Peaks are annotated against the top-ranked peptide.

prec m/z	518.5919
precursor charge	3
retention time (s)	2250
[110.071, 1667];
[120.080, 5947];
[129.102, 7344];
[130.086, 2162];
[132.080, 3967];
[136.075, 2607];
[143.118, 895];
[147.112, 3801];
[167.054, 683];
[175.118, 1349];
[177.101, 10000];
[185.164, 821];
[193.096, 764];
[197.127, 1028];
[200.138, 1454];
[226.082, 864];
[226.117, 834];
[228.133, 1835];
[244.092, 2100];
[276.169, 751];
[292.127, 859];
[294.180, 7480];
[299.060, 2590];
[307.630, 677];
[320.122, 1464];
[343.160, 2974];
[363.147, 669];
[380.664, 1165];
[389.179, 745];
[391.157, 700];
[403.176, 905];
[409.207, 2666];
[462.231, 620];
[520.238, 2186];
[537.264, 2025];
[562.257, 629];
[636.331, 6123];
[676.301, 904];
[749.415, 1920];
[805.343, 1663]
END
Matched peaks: y1 +K (147.112) | y2 +F (294.180) | y3 +D (409.207) | y4 +Q (537.264) | y5 +V (636.331) | y6 +I (749.415) | b2 +[+57.0215]-FD (320.122) | b4 +KN (562.257) | b5 +N (676.301) | b6 +E (805.343) | b6(2+) (403.176) | y1-H2O (129.102) | y1-NH3 (130.086) | y2-H2O (276.169) | y4-NH3 (520.238) | a1 (177.101) | a2 (292.127) | int(VQ-CO) (200.138) | int(NE-H2O) (226.082) | int(VQ) (228.133) | int(NE) (244.092) | int(VQD) (343.160) | int(QDF) (391.157) | F immonium (120.080)
Rank 1: [+57.0215]-FDKNNEIVQDFK, probability 60%; or FD[+57.0215]KNNEIVQDFK, probability 10%
The doubt is over which residue is modified.
Precursor neutral mass: 1552.754 Da

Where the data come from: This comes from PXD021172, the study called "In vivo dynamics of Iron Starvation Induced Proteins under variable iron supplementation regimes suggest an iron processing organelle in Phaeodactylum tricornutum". The origin of the sample is Phaeodactylum tricornutum. The digesting enzyme was trypsin. Data were collected on Q Exactive Plus.